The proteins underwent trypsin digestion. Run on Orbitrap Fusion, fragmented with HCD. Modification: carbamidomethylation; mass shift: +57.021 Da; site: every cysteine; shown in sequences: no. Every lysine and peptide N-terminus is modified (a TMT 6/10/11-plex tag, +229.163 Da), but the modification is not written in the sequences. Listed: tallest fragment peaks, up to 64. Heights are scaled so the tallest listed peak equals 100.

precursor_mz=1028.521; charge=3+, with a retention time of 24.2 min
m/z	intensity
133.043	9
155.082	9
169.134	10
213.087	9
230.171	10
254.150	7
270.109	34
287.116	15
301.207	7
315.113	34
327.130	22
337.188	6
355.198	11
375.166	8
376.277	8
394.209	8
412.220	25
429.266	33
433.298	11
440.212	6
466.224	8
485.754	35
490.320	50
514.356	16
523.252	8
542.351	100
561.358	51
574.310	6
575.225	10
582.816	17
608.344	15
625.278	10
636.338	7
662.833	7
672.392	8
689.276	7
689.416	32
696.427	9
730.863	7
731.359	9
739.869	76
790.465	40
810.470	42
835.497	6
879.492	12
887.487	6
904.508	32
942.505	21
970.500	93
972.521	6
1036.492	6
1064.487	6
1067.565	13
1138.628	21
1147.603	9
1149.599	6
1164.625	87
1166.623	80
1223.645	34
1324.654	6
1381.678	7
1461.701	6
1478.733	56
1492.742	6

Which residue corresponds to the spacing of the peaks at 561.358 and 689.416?
The residue matching the gap of 128.058 is glutamine (Q), residue mass 128.059.

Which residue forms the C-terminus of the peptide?
Lysine (K)

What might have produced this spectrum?
AQLPGNCPVGPDGLPGCPYNTQAGGK
Certainty: 0.99

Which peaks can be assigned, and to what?
133.043: imm(C(cam))
155.082: internal PG
213.087: internal PD
230.171: tag ion
254.150: internal PVG
270.109: internal GPD
301.207: b1
315.113: internal PGC
327.130: internal GPDG
375.166: internal PYN
376.277: y1
429.266: b2
433.298: y2
490.320: y3
514.356: a3
523.252: internal PVGPDG
542.351: b3
561.358: y4
582.816: y9++
625.278: internal PGNCPV
662.833: y10++
672.392: y5-NH3
689.276: internal PGCPYN
689.416: y5
696.427: b5
730.863: y12-H2O++
731.359: y12-NH3++
739.869: y12++
790.465: y6
810.470: b6
887.487: y7-NH3
904.508: y7
942.505: a7
970.500: b7
1138.628: a9
1147.603: y9-NH3
1149.599: b9-NH3
1164.625: y9
1166.623: b9
1223.645: b10
1324.654: y10
1381.678: y11
1461.701: y12-NH3
1478.733: y12
1492.742: b13

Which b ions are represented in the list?
b1, b2, b3, b5, b6, b7, b9, b10 and b13.

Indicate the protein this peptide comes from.
FAS1 domain-containing protein (CHLRE_09g393450v5, A0A2K3DDB9), residues 123 to 148 (other genes whose proteins hold it: 1).

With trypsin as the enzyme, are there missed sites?
No.

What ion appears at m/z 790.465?
At m/z 790.465 the ion is y6, which denotes the last 6 residues (TQAGGK), charge 1+.